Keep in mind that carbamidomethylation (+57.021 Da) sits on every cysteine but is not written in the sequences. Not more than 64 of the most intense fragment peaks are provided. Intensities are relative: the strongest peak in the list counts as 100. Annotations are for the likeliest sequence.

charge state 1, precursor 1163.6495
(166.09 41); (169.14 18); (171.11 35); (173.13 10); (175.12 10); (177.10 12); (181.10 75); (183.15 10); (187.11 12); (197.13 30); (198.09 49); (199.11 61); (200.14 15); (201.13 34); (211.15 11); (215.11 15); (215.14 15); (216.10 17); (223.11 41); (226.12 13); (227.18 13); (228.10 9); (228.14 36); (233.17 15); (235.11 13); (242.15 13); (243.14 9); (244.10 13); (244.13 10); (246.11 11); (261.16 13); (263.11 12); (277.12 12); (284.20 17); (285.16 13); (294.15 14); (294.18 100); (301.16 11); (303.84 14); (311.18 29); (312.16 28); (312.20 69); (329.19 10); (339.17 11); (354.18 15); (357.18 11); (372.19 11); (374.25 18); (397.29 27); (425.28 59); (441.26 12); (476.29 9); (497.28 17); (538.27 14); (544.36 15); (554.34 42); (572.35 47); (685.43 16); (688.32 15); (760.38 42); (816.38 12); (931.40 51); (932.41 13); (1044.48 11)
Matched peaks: none
Peptide call: unknown
Neutral mass: 1162.642 Da

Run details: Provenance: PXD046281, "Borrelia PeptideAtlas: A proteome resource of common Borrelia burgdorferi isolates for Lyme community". Origin (species): Borreliella burgdorferi. Sample details: strain: B31; time: stationary phase; method: Q Exactive.